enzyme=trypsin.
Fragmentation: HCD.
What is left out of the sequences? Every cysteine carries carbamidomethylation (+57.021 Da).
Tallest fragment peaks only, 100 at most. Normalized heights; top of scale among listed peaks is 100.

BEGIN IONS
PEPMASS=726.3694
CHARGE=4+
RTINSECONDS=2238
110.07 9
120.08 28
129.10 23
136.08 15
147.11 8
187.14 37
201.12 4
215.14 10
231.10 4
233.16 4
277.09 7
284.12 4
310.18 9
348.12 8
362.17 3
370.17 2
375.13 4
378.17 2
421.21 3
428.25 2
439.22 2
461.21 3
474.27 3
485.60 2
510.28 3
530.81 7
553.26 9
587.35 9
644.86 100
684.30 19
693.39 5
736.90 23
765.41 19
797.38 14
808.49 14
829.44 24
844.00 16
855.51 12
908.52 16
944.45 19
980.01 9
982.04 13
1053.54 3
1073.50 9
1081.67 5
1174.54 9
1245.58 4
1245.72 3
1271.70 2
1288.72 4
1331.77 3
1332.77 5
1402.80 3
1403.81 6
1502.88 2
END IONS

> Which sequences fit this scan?
RFNRYPLIIDPSGQATEFIMNEYK
Est. probability: 0.99

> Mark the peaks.
120.08 [imm. F], 129.10 [y1-18], 136.08 [imm. Y], 147.11 [y1], 231.10 [internal TE], 310.18 [y2], 370.17 [internal PSGQ], 375.13 [internal MNE], 378.17 [internal TEF], 421.21 [y3-18], 439.22 [y3], 474.27 [b7(2+)], 530.81 [b8(2+)], 553.26 [y4], 587.35 [b9(2+)], 644.86 [b10(2+)], 684.30 [y5], 693.39 [b11(2+)], 736.90 [b12(2+)], 765.41 [b13(2+)], 797.38 [y6], 829.44 [b14(2+)], 944.45 [y7], 980.01 [b17(2+)], 1053.54 [b18(2+)], 1073.50 [y8], 1174.54 [y9], 1245.58 [y10], 1271.70 [b10-17], 1288.72 [b10]

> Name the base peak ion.
mz=644.86; ion=b10(2+); description=the first 10 residues (RFNRYPLIID), charge 2+

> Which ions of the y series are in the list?
y1, y2, y3, y4, y5, y6, y7, y8, y9 and y10.

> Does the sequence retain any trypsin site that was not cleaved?
The chain stayed uncut after R1 and R4, which makes 2.

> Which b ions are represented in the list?
b7, b8, b9, b10, b11, b12, b13, b14, b17 and b18.